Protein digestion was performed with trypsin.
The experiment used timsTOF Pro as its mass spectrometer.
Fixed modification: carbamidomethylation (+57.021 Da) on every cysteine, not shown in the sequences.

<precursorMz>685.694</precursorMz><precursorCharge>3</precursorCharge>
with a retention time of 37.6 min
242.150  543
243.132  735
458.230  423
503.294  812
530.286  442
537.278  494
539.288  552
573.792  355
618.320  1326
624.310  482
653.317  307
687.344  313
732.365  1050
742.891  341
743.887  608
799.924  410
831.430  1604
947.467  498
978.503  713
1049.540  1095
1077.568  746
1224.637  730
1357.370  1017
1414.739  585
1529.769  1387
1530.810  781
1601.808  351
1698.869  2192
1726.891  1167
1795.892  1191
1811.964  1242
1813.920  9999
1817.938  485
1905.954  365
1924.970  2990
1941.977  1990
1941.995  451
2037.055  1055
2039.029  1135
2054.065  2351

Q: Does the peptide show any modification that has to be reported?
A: Negative.

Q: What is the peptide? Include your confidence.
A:
#1 IQSEIANHLAFVNDSLAGR (very strong, 99%)

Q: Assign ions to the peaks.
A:
  503.294 y5
  618.320 y6
  732.365 y7
  831.430 y8
  978.503 y9
  1049.540 y10
  742.891 y14++
  1726.891 y16
  1813.920 y17
  1941.977 y18
  242.150 b2
  458.230 b4
  1077.568 b10
  539.288 b10++
  1224.637 b11
  1924.970 y18-NH3
  530.286 b10-H2O++
  243.132 int. EI

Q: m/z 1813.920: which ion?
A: m/z 1813.920, ion y17, the last 17 residues (SEIANHLAFVNDSLAGR), charge 1+.